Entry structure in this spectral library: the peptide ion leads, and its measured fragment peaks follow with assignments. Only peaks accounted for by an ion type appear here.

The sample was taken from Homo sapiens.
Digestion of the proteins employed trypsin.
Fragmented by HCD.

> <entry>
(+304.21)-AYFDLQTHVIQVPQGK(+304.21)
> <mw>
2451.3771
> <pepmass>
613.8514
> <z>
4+
#ProductMz,I(rel),Ion
110.07,94,imm(H)
120.08,16,imm(F)
198.12,10,int(PQ-CO)
211.12,7,int(TH-CO)
226.12,28,int(PQ)
237.13,9,int(HV)
239.11,6,int(TH)
242.15,7,int(LQ)
254.68,5,y2^2
305.22,8,cleaved tag
310.19,5,y3-NH3^2
318.70,10,y3^2
338.18,11,int(THV)
358.72,18,y4-NH3^2
367.23,50,y4^2
376.25,7,b1
451.32,27,y1
478.28,4,int(HVIQ)
508.34,100,y2
539.32,25,b2
618.39,4,y3-H2O
619.38,25,y3-NH3
631.83,26,b8-H2O^2
636.40,26,y3
640.83,76,b8^2
681.86,6,b9-NH3^2
686.38,7,b3
690.37,66,b9^2
733.46,26,y4
746.91,39,b10^2
801.41,56,b4
810.94,22,b11^2
914.49,20,b5
1042.55,22,b6
1125.59,16,b7-H2O
1143.60,43,b7
Confidence: confident